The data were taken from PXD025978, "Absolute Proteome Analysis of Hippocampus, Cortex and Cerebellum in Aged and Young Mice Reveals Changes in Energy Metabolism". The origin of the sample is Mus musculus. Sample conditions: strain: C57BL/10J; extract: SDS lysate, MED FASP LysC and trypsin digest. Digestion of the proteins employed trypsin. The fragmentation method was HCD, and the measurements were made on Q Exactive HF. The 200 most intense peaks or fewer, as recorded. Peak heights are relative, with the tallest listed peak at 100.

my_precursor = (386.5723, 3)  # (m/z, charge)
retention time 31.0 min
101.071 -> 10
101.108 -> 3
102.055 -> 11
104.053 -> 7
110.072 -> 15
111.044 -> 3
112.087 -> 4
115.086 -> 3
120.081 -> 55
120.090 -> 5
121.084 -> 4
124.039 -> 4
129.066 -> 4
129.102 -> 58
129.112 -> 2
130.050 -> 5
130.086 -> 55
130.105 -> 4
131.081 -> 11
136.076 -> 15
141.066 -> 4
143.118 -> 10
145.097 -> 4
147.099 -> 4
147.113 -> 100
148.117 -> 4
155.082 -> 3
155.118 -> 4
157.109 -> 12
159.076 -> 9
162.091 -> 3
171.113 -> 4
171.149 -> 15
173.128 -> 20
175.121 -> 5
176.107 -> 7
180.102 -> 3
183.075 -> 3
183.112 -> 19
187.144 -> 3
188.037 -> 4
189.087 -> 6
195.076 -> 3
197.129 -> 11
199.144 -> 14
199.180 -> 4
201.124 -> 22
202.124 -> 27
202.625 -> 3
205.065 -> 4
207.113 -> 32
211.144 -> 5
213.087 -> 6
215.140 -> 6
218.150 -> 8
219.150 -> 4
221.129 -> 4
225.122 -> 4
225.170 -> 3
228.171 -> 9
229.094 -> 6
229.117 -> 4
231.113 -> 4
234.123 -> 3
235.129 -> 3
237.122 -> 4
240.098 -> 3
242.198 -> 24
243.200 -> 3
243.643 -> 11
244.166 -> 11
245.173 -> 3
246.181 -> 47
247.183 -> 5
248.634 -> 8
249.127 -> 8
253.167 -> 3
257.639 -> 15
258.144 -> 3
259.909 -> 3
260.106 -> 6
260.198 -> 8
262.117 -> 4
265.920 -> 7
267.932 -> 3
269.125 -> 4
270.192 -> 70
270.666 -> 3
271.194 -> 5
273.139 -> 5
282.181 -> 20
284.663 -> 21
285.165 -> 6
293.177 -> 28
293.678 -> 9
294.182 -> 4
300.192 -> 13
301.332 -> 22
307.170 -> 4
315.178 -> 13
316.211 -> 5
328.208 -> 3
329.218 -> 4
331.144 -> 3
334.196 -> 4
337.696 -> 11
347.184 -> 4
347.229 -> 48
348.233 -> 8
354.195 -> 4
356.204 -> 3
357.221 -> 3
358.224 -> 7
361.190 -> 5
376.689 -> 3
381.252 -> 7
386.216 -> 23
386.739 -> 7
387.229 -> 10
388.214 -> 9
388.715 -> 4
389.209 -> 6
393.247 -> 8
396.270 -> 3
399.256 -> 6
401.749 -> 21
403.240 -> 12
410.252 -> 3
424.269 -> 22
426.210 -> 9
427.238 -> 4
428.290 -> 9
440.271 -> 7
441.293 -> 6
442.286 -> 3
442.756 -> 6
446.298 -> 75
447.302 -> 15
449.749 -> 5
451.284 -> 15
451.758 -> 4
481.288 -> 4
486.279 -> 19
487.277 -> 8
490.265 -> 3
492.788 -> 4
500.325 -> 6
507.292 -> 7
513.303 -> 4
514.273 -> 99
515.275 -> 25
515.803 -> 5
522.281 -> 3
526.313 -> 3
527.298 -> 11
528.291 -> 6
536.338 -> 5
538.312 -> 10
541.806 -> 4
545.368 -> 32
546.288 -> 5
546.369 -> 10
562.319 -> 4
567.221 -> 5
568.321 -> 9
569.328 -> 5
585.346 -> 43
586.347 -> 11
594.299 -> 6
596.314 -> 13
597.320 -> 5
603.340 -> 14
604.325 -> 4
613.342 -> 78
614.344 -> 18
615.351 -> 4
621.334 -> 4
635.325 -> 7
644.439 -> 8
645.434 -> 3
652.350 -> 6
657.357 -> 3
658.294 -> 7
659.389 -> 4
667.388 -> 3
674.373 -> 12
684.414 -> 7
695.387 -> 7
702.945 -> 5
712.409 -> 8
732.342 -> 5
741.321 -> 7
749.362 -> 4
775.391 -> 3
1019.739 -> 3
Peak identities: 147.113 = y1, 246.181 = y2, 347.229 = y3, 446.298 = y4, 545.368 = y5, 644.439 = y6, 500.325 = y9++, 159.076 = b2, 315.178 = b3, 514.273 = b5, 257.639 = b5++, 613.342 = b6, 712.409 = b7, 129.102 = y1-H2O, 130.086 = y1-NH3, 228.171 = y2-H2O, 329.218 = y3-H2O, 428.290 = y4-H2O, 215.140 = y4-NH3++, 141.066 = b2-H2O, 248.634 = b5-H2O++, 249.127 = b5-NH3++, 596.314 = b6-NH3, 695.387 = b7-NH3, 131.081 = a2, 486.279 = a5, 585.346 = a6, 684.414 = a7, 282.181 = int VVT-H2O, 300.192 = int VVT, 356.204 = int RAQ, 427.238 = int ARAQ, 101.071 = imm(Q), 101.108 = imm(K), 112.087 = imm(R-NH3), 148.117 = y1 iso1, 247.183 = y2 iso1, 348.233 = y3 iso1, 447.302 = y4 iso1, 487.277 = a5 iso1, 515.275 = b5 iso1, 546.369 = y5 iso1, 586.347 = a6 iso1, 597.320 = b6-NH3 iso1, 614.344 = b6 iso1, 615.351 = b6 iso2
Ranked matches:
- SARAQVVVTVK (0.99)
Modifications: none; Elemental formula: C50H92N16O15; Precursor error: +2.0 ppm; Share of listed intensity explained: 45%; Residues whose order the peaks leave open: S1-A2, A4-Q5
Apparently also in the isolation window: RIPGNNNFVK (3+, m/z 386.88): 270.192 = b2, 393.247 = y3, 424.269 = b4, 507.292 = y4, 538.312 = b5, 621.334 = y5, 652.350 = b6